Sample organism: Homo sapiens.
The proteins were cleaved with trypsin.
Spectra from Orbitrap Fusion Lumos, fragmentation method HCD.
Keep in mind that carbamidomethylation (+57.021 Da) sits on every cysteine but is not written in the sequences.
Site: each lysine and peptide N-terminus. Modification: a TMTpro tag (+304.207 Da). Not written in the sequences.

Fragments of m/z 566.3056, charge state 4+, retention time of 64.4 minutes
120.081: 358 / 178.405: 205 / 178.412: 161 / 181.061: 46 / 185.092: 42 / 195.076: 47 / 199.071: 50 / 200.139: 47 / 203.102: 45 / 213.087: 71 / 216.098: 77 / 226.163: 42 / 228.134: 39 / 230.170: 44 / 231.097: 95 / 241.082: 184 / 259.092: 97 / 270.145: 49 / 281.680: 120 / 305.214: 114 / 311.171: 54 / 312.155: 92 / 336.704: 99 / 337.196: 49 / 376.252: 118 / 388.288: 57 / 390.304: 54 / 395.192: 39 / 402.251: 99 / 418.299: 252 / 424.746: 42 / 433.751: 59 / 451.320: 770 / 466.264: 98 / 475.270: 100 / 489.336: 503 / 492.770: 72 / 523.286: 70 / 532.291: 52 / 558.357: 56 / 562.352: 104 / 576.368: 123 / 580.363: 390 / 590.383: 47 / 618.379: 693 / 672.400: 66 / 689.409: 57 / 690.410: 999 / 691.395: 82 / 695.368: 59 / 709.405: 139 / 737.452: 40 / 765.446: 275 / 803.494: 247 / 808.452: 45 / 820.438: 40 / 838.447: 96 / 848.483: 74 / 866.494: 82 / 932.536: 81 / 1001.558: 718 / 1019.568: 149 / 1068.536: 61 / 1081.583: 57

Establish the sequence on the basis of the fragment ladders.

The 4+ precursor at m/z 566.3056 corresponds to a neutral mass of 2261.193 Da.

From a start of water plus a proton (19.018), the y ions read from the C-terminal end:
y1 451.320: +432.302 = K(+304.21)
y2 580.363: +129.043 = E
y3 709.405: +129.042 = E
y4 838.447: +129.042 = E
y6 1068.536: +230.089 = maybe E + T, or M + V; order not shown
Last y -> MH+ (whole peptide): 1193.66 = a gap that this step does not resolve

b ions: N-terminus first, starting mass one proton (1.007):
b1 418.299: +417.292 = L/I with the terminal +304.21
b2 489.336: +71.037 = A
b3 618.379: +129.043 = E
b4 765.446: +147.067 = F
b5 866.494: +101.048 = T
b7 1081.583: +215.089 = maybe N + T, or Q + S; order not shown

Given the precursor mass, the b ion at 1081.583 and the y ion at 1068.536 break bonds that are 113.09 apart: L/I

From these steps alone: LAEFT<gap 215.089>L<gap 230.089>EEEK. I and L are not distinguished.

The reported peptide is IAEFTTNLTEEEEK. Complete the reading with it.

215.089 Da is TN, whose residues add up to 215.091.
230.089 Da is TE, whose residues add up to 230.090.
Calculated mass 2261.192 Da; observed 2261.193 Da.

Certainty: confident, 99%
Peak labels:
y1: 451.320
y1(2+): 226.163
y2: 580.363
y3: 709.405
y4: 838.447
y6: 1068.536
b1: 418.299
b2: 489.336
b3: 618.379
b4: 765.446
b5: 866.494
b7: 1081.583
y2-H2O: 562.352
y2-H2O(2+): 281.680
y3-H2O: 691.395
y4-H2O: 820.438
b5-H2O: 848.483
a1: 390.304
a3: 590.383
a4: 737.452
int(TT-H2O): 185.092
int(NL-CO): 200.139
int(TT): 203.102
int(TE-H2O): 213.087
int(TN): 216.098
int(NL): 228.134
int(TE): 231.097
int(EE-H2O): 241.082
int(EE): 259.092
Imm-F: 120.081
whole tag: 305.214